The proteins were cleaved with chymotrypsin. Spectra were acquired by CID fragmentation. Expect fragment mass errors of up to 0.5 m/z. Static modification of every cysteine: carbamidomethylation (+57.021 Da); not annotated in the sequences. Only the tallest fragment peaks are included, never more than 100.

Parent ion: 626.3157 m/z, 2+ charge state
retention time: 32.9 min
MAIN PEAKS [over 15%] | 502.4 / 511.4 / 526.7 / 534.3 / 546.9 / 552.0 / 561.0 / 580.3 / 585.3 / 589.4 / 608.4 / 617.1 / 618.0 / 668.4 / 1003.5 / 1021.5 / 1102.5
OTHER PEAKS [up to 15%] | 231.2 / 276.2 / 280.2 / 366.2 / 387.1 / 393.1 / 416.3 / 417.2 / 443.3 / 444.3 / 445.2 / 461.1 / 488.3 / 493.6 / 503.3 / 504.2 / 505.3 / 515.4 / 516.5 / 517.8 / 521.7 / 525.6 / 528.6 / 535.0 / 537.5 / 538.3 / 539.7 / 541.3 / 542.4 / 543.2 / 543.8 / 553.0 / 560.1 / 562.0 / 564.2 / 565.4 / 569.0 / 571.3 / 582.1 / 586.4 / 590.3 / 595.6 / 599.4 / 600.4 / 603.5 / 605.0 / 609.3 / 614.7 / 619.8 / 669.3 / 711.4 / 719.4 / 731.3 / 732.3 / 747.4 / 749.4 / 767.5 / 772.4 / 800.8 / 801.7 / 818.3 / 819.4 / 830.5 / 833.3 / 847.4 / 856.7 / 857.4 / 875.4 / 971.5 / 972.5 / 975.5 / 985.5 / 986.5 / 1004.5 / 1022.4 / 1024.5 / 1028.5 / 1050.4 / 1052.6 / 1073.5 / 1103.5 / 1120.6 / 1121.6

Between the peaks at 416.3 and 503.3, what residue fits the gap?
Taking the difference yields 87.0, in agreement with serine (S), residue mass 87.0.

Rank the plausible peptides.
EFQQTDSGKVL 99%

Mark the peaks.
231.2 = y2 | 416.3 = y4 | 503.3 = y5 | 719.4 = y7 | 847.4 = y8 | 975.5 = y9 | 488.3 = y9++ | 749.4 = b6 | 1021.5 = b9 | 511.4 = b9++ | 1120.6 = b10 | 561.0 = b10++ | 387.1 = b3-H2O | 731.3 = b6-H2O | 818.3 = b7-H2O | 875.4 = b8-H2O | 1003.5 = b9-H2O | 1102.5 = b10-H2O | 505.3 = a4 | 617.1 = precursor-H2O++ | 504.2 = y5 isotope | 1022.4 = b9 isotope | 1121.6 = b10 isotope

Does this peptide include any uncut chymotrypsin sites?
The count is 1, after F2.

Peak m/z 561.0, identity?
The ion observed at m/z 561.0 is b10++. It represents the first 10 residues (EFQQTDSGKV), charge 2+.

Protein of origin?
Apolipoprotein A-V (APOA5, Q6Q788), residues 327 to 337.

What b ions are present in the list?
b6, b9 and b10.